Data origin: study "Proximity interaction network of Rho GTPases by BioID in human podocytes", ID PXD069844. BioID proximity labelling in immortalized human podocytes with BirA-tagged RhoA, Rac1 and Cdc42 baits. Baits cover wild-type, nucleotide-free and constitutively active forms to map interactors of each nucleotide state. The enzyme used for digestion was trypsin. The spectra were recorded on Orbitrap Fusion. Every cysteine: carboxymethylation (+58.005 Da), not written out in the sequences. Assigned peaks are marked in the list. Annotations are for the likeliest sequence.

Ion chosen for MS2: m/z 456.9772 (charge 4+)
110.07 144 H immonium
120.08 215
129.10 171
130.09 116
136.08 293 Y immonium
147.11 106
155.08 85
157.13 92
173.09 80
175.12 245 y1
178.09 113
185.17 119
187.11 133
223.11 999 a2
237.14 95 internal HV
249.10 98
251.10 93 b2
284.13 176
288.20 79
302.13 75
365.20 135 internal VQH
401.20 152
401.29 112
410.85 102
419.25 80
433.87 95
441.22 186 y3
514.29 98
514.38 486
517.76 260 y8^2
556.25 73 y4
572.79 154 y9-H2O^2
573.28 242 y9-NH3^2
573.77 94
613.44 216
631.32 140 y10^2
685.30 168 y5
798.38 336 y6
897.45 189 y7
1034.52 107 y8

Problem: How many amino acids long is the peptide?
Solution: Length: 15 residues.

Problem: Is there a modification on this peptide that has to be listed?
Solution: No, none.

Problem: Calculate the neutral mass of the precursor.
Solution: Result 1823.880 Da; calc: (m/z − 1.00728) × 4.

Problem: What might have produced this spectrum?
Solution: SYEALVQHVIEDHER
Confidence in the match: 0.99

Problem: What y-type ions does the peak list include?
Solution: y1, y3, y4, y5, y6, y7, y8 and y10.

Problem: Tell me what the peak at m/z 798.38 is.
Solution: m/z 798.38 is labelled y6, which refers to the last 6 residues (IEDHER), charge 1+.